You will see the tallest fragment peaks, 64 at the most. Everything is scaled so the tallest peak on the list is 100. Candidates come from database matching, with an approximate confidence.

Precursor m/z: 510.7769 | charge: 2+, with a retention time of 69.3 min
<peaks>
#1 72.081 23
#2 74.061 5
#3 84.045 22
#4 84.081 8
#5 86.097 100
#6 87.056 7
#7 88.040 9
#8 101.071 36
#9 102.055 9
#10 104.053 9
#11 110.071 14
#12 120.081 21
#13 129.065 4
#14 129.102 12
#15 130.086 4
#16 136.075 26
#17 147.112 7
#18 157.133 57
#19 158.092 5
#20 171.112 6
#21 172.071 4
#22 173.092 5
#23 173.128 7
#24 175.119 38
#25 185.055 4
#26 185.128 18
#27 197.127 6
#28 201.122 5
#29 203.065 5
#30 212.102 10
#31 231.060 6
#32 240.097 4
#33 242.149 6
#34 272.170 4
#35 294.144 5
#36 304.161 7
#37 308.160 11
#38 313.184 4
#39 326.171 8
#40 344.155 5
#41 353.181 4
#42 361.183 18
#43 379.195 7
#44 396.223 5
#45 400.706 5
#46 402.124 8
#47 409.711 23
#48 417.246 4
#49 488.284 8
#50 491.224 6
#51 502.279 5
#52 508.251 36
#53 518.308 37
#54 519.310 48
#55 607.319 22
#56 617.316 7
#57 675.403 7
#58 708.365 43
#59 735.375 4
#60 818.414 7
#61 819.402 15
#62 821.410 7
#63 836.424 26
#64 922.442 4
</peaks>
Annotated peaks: imm(L/I) 86.097, a2 157.133, y6 708.365, y1 175.119, imm(Q) 101.071, y4 508.251, y7 836.424, imm(V) 72.081, y7-H2O++ 409.711, imm(E-H2O) 84.045, y5 607.319, imm(F) 120.081, b2 185.128, y3 361.183, y7-NH3 819.402, imm(E) 102.055, y7-H2O 818.414, y2 304.161, TV-CO internal 173.128, y4-NH3 491.224, LQ internal 242.149, TV internal 201.122, imm(T) 74.061, b4-H2O 396.223, y1-NH3 158.092, y3-NH3 344.155, b3 313.184
Matches: {"ALQTVFGER": 0.99}
Elemental formula: C45H73N13O14
Calculated monoisotopic mass: 1019.5400 Da
Error: -0.7 ppm
Explained intensity: 63%
Bond coverage: 7 of 8
Protein: Cholesterol 24-hydroxylase (Cyp46a1, Q9WVK8)
Location: 111-119
Organism: Mus musculus
Precursor neutral mass: 1019.539 Da
Residues the ladder does not order: A1-L2

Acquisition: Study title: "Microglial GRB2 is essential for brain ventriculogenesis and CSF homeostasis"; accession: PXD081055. Sample source (organism): Mus musculus. Recorded for this sample: material: whole brain; genotype: microglia-specific Grb2 knockout (Cx3cr1-Cre Grb2 fl/fl); health: hydrocephalus. The peptides result from digestion with trypsin. Spectra were recorded on Q Exactive Plus using HCD fragmentation.